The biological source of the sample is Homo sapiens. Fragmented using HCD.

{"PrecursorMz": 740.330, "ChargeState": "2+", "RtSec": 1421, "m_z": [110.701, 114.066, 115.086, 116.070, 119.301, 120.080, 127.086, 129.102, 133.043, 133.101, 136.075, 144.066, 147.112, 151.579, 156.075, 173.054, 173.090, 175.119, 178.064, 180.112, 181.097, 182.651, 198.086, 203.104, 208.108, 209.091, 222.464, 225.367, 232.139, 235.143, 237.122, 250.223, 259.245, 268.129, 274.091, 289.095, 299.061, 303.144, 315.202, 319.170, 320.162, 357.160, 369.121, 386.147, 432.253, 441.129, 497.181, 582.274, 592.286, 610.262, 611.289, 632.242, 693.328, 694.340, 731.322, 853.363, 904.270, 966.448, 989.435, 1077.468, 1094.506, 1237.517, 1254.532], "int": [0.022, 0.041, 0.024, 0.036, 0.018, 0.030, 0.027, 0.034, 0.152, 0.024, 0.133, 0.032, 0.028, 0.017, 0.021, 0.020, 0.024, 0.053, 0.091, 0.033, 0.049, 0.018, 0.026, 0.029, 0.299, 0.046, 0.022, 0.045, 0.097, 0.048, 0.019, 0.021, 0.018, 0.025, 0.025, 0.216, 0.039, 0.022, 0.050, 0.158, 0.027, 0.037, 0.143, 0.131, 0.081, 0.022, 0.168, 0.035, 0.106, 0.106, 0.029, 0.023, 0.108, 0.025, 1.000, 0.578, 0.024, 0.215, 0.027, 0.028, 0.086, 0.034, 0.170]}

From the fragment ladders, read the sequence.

Precursor (2+) at m/z 740.330: neutral mass 1478.645 Da.

y series, read from the C-terminus, starting from water plus a proton (19.018):
y1 175.119: +156.101 = R
y2 232.139: +57.020 = G
y3 319.170: +87.031 = S
y4 432.253: +113.083 = L/I
y5 592.286: +160.033 = C(+57.02)
y6 693.328: +101.042 = T
y7 853.363: +160.035 = C(+57.02)
y8 966.448: +113.085 = L/I
y9 1094.506: +128.058 = Q
y10 1254.532: +160.026 = C(+57.02)
Last y -> MH+ (whole peptide): 225.12 = a gap that could be P + Q

Putting the steps together: (225.12 Da)C[Carbamidomethyl]QLC[Carbamidomethyl]TC[Carbamidomethyl]LSGR. This is not a full sequence. Mass does not tell L from I, so L stands for either.

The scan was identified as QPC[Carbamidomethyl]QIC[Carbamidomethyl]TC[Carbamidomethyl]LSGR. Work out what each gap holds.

The gap of 225.12 is QP, calculated 225.111.
Its calculated mass is 1478.643 Da, and the precursor gives 1478.645.

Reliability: 99%
Peak identities: 133.043 (C(cam) immonium) | 175.119 (y1) | 208.108 (b2-18) | 209.091 (b2-17) | 232.139 (y2) | 289.095 (int. C[Carbamidomethyl]Q) | 319.170 (y3) | 369.121 (b3-17) | 386.147 (b3) | 432.253 (y4) | 497.181 (b4-17) | 592.286 (y5) | 610.262 (b5-17) | 693.328 (y6) | 731.322 (precursor-18^2) | 853.363 (y7) | 966.448 (y8) | 1077.468 (y9-17) | 1094.506 (y9) | 1237.517 (y10-17) | 1254.532 (y10)